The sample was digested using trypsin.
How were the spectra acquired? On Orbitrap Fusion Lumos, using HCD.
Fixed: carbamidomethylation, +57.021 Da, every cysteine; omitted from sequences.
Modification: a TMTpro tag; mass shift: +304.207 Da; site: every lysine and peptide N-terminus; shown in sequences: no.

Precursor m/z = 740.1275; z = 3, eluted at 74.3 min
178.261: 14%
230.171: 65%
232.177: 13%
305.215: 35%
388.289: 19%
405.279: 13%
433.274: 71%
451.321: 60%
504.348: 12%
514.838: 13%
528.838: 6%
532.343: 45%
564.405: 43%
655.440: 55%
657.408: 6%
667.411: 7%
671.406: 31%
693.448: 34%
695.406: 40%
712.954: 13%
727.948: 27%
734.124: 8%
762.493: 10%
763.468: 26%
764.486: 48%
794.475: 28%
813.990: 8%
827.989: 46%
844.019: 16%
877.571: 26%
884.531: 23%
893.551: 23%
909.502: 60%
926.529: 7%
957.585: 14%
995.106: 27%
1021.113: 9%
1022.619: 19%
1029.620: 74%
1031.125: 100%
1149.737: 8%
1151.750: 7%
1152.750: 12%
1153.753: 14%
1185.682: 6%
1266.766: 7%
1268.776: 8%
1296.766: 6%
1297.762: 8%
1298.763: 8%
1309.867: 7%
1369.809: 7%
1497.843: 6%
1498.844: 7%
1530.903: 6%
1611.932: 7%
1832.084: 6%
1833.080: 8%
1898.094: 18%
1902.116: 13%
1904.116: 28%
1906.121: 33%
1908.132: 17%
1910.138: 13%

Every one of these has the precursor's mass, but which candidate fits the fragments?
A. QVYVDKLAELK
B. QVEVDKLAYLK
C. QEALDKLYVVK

Choice A (QVYVDKLAELK). Matched b and y ions per candidate: 21 for A, 8 for B and 4 for C.

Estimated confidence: almost certain
Fragment matches:
| m/z | ion |
|---|---|
| 433.274 | b1 |
| 909.502 | b5 |
| 451.321 | y1 |
| 655.440 | y6^2 |
| 764.486 | y4 |
| 827.989 | b9^2 |
| 532.343 | b2 |
| 564.405 | y2 |
| 695.406 | b3 |
| 305.215 | intact tag |
| 693.448 | y3 |
| 671.406 | b6^2 |
| 794.475 | b4 |
| 727.948 | b7^2 |
| 877.571 | y5 |
| 763.468 | b8^2 |
| 884.531 | b10^2 |
| 893.551 | y10^2 |
| 844.019 | y9^2 |
| 712.954 | y7^2 |
| 405.279 | a1 |
| 504.348 | a2 |
| 762.493 | y8^2 |
| 734.124 | prec-18^3 |
| 667.411 | a3 |
| 1309.867 | y6 |